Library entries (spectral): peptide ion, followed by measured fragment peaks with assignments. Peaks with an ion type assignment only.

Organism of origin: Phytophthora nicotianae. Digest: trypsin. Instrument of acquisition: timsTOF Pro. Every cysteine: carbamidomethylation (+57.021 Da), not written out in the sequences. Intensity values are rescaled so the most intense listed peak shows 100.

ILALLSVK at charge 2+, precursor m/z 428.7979
246.184/2 y2+; 298.215/3 b3+; 333.215/7 y3+; 385.247/4 internal ALLS; 446.298/9 y4+; 559.384/18 y5+; 612.416/2 y6-H2O+; 630.421/100 y6+;
743.506/73 y7+
Reliability: probable, 95%

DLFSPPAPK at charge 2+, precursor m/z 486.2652
229.121/3 b2+; 353.181/2 internal SPPA; 412.251/6 y4+; 429.213/1 internal FSPP; 445.214/1 b4-H2O+; 509.311/48 y5+; 596.342/45 y6+; 725.404/4 y7-H2O+;
743.413/100 y7+
Reliability: secure, 99%